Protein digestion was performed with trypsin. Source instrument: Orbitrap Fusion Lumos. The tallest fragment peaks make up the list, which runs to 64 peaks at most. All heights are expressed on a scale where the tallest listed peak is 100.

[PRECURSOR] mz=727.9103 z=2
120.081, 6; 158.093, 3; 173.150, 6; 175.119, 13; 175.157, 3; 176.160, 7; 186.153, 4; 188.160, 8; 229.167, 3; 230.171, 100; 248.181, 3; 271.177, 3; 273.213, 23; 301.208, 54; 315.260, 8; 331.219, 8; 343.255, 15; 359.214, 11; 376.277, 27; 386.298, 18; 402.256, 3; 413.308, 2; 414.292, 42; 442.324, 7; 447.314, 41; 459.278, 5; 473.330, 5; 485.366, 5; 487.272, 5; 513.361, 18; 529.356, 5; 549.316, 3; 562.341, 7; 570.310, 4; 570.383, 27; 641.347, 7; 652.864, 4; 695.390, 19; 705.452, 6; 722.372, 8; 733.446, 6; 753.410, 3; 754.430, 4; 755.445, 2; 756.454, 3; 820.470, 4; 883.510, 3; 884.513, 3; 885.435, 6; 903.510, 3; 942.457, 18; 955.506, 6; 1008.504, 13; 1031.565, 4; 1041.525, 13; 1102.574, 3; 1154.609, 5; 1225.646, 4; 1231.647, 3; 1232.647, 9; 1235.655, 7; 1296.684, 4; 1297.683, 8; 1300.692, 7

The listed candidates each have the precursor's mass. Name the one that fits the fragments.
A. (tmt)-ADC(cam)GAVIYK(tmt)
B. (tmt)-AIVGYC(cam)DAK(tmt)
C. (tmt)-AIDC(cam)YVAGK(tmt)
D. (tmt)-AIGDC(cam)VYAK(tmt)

B: (tmt)-AIVGYC(cam)DAK(tmt). Per candidate, the matched b and y ions number 3 for A, 14 for B, 5 for C and 7 for D.

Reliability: 99%
Annotated peaks:
230.171  intact tag
273.213  a1+
301.208  b1+
376.277  y1+
386.298  a2+
414.292  b2+
447.314  y2+
485.366  a3+
513.361  b3+
562.341  y3+
570.383  b4+
705.452  a5+
722.372  y4+
733.446  b5+
885.435  y5+
942.457  y6+
1008.504  b7+
1041.525  y7+
1154.609  y8+